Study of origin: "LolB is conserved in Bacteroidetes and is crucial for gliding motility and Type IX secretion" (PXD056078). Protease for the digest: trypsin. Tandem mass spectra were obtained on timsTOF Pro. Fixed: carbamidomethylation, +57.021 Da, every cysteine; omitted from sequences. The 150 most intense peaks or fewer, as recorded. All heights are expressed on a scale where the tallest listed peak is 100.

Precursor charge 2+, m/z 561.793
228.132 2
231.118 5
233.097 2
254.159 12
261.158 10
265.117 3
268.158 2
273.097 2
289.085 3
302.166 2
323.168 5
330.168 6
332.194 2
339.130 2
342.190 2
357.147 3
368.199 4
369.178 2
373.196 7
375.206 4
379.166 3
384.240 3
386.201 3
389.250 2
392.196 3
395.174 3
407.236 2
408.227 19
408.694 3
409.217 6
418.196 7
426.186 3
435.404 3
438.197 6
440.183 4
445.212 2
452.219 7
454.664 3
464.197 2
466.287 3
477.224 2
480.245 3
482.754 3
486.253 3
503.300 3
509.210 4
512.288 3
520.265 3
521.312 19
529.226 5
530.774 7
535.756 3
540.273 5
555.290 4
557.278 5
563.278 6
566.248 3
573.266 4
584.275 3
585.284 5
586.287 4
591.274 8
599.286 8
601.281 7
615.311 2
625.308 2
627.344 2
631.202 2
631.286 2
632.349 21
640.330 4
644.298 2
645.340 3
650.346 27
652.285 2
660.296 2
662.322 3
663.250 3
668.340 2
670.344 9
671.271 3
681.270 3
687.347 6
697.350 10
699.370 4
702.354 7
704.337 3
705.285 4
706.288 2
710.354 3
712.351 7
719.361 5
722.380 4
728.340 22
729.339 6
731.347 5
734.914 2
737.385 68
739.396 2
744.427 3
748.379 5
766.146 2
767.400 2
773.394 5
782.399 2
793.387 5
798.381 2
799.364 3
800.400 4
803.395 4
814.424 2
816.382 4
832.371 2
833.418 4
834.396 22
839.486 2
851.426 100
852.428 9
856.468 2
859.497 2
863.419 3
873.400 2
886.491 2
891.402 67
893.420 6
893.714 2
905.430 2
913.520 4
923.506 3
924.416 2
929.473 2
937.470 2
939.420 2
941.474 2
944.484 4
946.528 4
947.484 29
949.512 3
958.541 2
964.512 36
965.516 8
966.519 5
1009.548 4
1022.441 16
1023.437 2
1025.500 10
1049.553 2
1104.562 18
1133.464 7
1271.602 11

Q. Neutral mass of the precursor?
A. Mass (neutral) 1121.571 Da, computed as (m/z − 1.00728) × 2.

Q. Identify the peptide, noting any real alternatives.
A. GTLNSELFNK [99%]

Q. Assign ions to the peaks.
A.
- 261.158: y2
- 330.168: internal SEL
- 368.199: b4-H2O
- 369.178: b4-NH3
- 375.206: internal LFN
- 386.201: b4
- 408.227: y3
- 482.754: y8²⁺
- 503.300: y4-H2O
- 521.312: y4
- 584.275: b6-H2O
- 632.349: y5-H2O
- 650.346: y5
- 697.350: b7-H2O
- 719.361: y6-H2O
- 737.385: y6
- 833.418: y7-H2O
- 834.396: y7-NH3
- 851.426: y7
- 852.428: y7 M+1
- 947.484: y8-NH3
- 964.512: y8
- 965.516: y8 M+1
- 966.519: y8 M+2

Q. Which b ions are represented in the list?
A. b4.